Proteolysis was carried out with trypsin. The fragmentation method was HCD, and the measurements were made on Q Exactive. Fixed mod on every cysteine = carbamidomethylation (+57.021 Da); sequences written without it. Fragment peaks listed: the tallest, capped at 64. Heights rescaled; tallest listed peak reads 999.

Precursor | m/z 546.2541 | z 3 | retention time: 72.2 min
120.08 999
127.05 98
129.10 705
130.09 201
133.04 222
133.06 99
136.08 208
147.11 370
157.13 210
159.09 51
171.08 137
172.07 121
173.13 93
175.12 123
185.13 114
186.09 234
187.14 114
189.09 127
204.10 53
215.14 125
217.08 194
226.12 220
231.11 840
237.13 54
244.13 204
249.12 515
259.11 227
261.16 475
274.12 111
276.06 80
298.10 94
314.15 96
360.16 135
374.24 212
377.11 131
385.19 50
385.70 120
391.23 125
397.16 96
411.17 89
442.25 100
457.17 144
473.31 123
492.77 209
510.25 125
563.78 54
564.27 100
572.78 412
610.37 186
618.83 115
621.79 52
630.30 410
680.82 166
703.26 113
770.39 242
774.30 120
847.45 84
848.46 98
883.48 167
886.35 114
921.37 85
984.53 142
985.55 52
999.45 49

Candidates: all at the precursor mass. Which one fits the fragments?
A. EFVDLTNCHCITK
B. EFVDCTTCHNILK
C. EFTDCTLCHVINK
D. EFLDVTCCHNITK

C, peptide EFTDCTLCHVINK. Counting the matched b and y ions gives 2 for A, 3 for B, 14 for C and 2 for D.

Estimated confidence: 99%
Ions assigned:
120.08  immonium F
129.10  y1-H2O
130.09  y1-NH3
133.04  immonium C(cam)
147.11  y1
187.14  int(TL-CO)
189.09  int(TD-CO)
215.14  int(TL)
217.08  int(TD)
237.13  int(HV)
244.13  y2-NH3
249.12  a2
259.11  b2-H2O
261.16  y2
276.06  int(DC)
298.10  int(CH)
360.16  b3-H2O
374.24  y3
377.11  int(TDC)
385.70  y6++
397.16  int(CHV)
442.25  y7++
473.31  y4
492.77  y8++
510.25  int(LCHV)
563.78  y9-H2O++
564.27  y9-NH3++
572.78  y9++
610.37  y5
621.79  y10-NH3++
630.30  y10++
680.82  y11++
770.39  y6
883.48  y7
984.53  y8